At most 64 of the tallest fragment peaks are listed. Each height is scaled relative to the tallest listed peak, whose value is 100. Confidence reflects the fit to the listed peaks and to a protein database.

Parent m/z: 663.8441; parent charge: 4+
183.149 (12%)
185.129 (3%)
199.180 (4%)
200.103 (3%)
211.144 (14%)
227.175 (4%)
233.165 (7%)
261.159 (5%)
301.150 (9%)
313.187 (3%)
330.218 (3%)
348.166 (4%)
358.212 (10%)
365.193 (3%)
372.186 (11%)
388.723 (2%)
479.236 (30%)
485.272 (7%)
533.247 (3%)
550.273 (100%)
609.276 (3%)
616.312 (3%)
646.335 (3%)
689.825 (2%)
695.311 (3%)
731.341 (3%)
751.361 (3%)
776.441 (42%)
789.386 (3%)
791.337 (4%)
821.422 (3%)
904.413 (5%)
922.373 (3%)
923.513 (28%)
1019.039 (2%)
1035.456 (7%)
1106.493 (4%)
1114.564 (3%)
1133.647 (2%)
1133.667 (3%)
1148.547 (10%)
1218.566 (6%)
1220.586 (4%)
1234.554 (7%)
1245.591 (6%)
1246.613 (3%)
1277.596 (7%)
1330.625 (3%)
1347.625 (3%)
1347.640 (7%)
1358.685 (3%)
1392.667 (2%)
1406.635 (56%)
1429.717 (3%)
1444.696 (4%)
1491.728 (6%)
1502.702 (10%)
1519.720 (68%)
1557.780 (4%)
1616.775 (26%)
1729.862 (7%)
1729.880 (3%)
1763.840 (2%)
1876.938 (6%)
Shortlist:
  TAQALMDFNREELPLFILANW[Trp->Kynurenin]R	highly likely
Modified residues: oxidation to kynurenine on W21
Formula: C120H186N32O34S
Monoisotopic mass: 2651.3530 Da
Mass error: -2.1 ppm
Matched peaks:
183.149 (12%) (int LP-CO)
185.129 (3%) (int AL)
199.180 (4%) (int IL-CO)
200.103 (3%) (int AQ)
211.144 (14%) (int LP)
227.175 (4%) (int IL)
233.165 (7%) (int LF-CO)
261.159 (5%) (int LF)
301.150 (9%) (b(3))
313.187 (3%) (int QAL)
330.218 (3%) (n/a)
348.166 (4%) (y(2)-NH3)
358.212 (10%) (int PLF)
365.193 (3%) (y(2))
372.186 (11%) (b(4))
388.723 (2%) (y(6)++)
479.236 (30%) (y(3))
485.272 (7%) (b(5))
533.247 (3%) (y(4)-NH3)
550.273 (100%) (y(4))
609.276 (3%) (n/a)
616.312 (3%) (b(6))
646.335 (3%) (y(5)-NH3)
689.825 (2%) (n/a)
695.311 (3%) (b(12)-NH3++)
731.341 (3%) (b(7))
751.361 (3%) (b(13)-H2O++)
776.441 (42%) (y(6))
789.386 (3%) (n/a)
791.337 (4%) (n/a)
821.422 (3%) (n/a)
904.413 (5%) (n/a)
922.373 (3%) (n/a)
923.513 (28%) (y(7))
1019.039 (2%) (y(16)++)
1035.456 (7%) (n/a)
1106.493 (4%) (n/a)
1114.564 (3%) (n/a)
1133.647 (2%) (y(9))
1133.667 (3%) (n/a)
1148.547 (10%) (b(10))
1218.566 (6%) (n/a)
1220.586 (4%) (n/a)
1234.554 (7%) (n/a)
1245.591 (6%) (n/a)
1246.613 (3%) (n/a)
1277.596 (7%) (b(11))
1330.625 (3%) (n/a)
1347.625 (3%) (n/a)
1347.640 (7%) (n/a)
1358.685 (3%) (n/a)
1392.667 (2%) (n/a)
1406.635 (56%) (b(12))
1429.717 (3%) (n/a)
1444.696 (4%) (n/a)
1491.728 (6%) (a(13))
1502.702 (10%) (b(13)-NH3)
1519.720 (68%) (b(13))
1557.780 (4%) (n/a)
1616.775 (26%) (b(14))
1729.862 (7%) (b(15))
1729.880 (3%) (n/a)
1763.840 (2%) (n/a)
1876.938 (6%) (b(16))

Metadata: The analysed material came from Arabidopsis thaliana. Sample conditions: strain: Col-0; material: root; treatment: biotin 150 µM, 1 h; extract: streptavidin pull-down of biotinylated proteins. The protein sample was treated with trypsin for digestion. Mass spectrometer: Q Exactive HF. The software merged each recognised isotope cluster into one peak at charge 1.